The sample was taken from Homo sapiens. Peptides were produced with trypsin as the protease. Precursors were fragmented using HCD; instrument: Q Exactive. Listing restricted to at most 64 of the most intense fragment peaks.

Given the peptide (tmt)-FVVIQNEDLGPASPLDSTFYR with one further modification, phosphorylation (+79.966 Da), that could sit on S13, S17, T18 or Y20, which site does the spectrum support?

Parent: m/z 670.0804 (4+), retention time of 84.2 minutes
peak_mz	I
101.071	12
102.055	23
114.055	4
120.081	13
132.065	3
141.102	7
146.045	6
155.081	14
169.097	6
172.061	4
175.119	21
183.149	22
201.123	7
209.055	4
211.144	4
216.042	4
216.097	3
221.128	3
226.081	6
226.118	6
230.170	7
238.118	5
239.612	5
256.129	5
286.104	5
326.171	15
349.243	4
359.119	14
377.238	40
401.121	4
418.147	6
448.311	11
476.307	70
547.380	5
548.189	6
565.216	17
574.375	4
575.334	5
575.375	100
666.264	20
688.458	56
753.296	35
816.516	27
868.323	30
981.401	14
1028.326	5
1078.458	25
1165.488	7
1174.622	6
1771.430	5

The answer is Y20, corresponding to (tmt)-FVVIQNEDLGPASPLDSTFY(ph)R. A fit to y2 at 418.147 and y3 at 565.216 is obtained with Y20 and not with T18. For y2 at 418.147, y3 at 565.216 and y4 at 666.264, Y20 gives a match and placement on S17 gives none. The ion evidence from y5 at 753.296, y6 at 868.323 and y8 at 1078.458 matches a modified Y20 and not a modification on S13.

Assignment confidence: 99%
Labelled peaks:
b3	575.375
b2	476.307
b4	688.458
b1	377.238
y5	753.296
y6	868.323
b5	816.516
y8	1078.458
Imm-E	102.055
internal-PL-CO	183.149
y1	175.119
y4	666.264
y3	565.216
internal-PLD	326.171
internal-NED	359.119
internal-GP	155.081
y7	981.401
Imm-F	120.081
Imm-Q	101.071
a2	448.311
tag ion	230.170
internal-PA-CO	141.102
y9	1165.488
internal-PA	169.097
y2	418.147
b8	1174.622
y3-NH3	548.189
internal-GPA	226.118
internal-PAS-H2O	238.118
internal-PAS	256.129
a3	547.380
internal-PL	211.144
y2-NH3	401.121
Imm-Y(ph)	216.042
a1	349.243